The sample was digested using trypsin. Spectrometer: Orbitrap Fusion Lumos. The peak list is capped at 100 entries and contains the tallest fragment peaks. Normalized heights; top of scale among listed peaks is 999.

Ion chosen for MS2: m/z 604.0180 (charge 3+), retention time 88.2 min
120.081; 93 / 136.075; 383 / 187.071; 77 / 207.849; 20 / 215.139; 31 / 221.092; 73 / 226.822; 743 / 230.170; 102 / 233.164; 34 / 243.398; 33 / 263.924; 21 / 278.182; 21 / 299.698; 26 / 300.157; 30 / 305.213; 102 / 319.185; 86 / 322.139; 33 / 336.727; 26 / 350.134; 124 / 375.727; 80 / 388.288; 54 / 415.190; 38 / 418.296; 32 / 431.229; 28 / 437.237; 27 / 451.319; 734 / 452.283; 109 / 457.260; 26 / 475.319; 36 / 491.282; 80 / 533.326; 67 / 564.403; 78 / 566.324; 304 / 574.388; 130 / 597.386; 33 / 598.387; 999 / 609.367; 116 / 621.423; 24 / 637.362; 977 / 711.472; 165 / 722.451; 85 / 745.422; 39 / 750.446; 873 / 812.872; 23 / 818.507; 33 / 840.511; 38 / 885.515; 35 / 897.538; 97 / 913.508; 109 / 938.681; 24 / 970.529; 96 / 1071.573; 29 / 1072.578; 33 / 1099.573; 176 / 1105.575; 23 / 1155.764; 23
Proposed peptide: [TMTpro]-FNALYGEIFK[TMTpro]
Certainty: firm
Mods: a TMTpro tag on the N-terminus and a TMTpro tag on K10; Chemical formula: C75[13C]14H134N14[15N]4O21; Calculated mass: 1809.0322 Da; Precursor mass error: -0.0 ppm; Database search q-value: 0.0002; Order not fixed by the main ion series: none
Ion assignments: y1 at 451.319; y2 at 598.387; y2++ at 299.698; y3 at 711.472; y4 at 840.511; y5 at 897.538; b1 at 452.283; b2 at 566.324; b3 at 637.362; b4 at 750.446; b5 at 913.508; b6 at 970.529; b7 at 1099.573; a3 at 609.367; a4 at 722.451; a5 at 885.515; a7 at 1071.573; internal GE at 187.071; internal YG at 221.092; internal GEI at 300.157; internal YGE at 350.134; imm. F at 120.081; imm. Y at 136.075; intact tag at 305.213; a7 isotope at 1072.578